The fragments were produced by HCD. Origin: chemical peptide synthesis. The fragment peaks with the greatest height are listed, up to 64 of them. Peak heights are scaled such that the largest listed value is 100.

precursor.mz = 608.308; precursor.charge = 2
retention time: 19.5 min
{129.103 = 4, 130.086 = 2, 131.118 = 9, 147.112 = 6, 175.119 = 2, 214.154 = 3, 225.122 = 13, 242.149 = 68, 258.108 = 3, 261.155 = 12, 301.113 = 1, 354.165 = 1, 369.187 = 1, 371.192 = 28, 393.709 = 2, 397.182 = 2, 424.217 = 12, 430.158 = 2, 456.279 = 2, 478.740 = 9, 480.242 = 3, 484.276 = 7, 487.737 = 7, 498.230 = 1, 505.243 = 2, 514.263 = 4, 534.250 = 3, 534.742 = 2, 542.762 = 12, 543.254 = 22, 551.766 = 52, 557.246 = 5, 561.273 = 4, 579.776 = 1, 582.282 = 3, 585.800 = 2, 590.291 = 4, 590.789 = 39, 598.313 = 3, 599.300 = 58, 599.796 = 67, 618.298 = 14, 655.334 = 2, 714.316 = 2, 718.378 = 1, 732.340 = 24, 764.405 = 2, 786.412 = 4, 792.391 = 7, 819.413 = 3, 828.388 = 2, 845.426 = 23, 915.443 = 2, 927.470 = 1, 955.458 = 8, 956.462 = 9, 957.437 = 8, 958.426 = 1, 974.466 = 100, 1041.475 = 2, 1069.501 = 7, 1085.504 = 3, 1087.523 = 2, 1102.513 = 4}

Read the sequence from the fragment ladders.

In neutral form, the 2+ precursor at m/z 608.308 has a mass of 1214.601 Da.

y series, read from the C-terminus, beginning at water plus a proton (19.018):
y1 147.112: +128.094 = K
y2 261.155: +114.043 = N
y3 424.217: +163.062 = Y
y4 561.273: +137.056 = H
y5 618.298: +57.025 = G
y6 732.340: +114.042 = N
y7 845.426: +113.086 = L/I
y8 974.466: +129.040 = E
Last y ion to MH+: 241.14 = a gap that may be L/I + Q (this step gives no order)

With a proton (1.007) as the starting point, the b ladder from the N-terminus reads:
b2 242.149: +241.142 = a gap that may be L/I + Q (this step gives no order)
b3 371.192: +129.043 = E
b4 484.276: +113.084 = L/I
b5 598.313: +114.037 = N
b6 655.334: +57.021 = G
b7 792.391: +137.057 = H
b8 955.458: +163.067 = Y
b9 1069.501: +114.043 = N
Gap between the last b ion and the whole peptide (MH+, less water): 128.10 = K

What the steps support is [gap 241.142]ELNGHYNK; they leave the rest open. Mass does not tell L from I, so L stands for either.

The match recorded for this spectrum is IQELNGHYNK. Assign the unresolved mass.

The gap of 241.142 is IQ, calculated 241.143.
Whole peptide: calculated 1214.604 Da, measured 1214.601.

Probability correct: 0.99
Peak assignments: 129.103 -> y1-H2O, 130.086 -> y1-NH3, 147.112 -> y1, 214.154 -> a2, 225.122 -> b2-NH3, 242.149 -> b2, 258.108 -> internal QE, 261.155 -> y2, 354.165 -> b3-NH3, 371.192 -> b3, 424.217 -> y3, 456.279 -> a4, 484.276 -> b4, 487.737 -> y8^2, 542.762 -> y9-H2O^2, 543.254 -> y9-NH3^2, 551.766 -> y9^2, 561.273 -> y4, 598.313 -> b5, 599.300 -> prec-H2O^2, 599.796 -> prec-NH3^2, 618.298 -> y5, 655.334 -> b6, 732.340 -> y6, 764.405 -> a7, 792.391 -> b7, 845.426 -> y7, 927.470 -> a8, 955.458 -> b8, 956.462 -> y8-H2O, 957.437 -> y8-NH3, 974.466 -> y8, 1069.501 -> b9, 1085.504 -> y9-NH3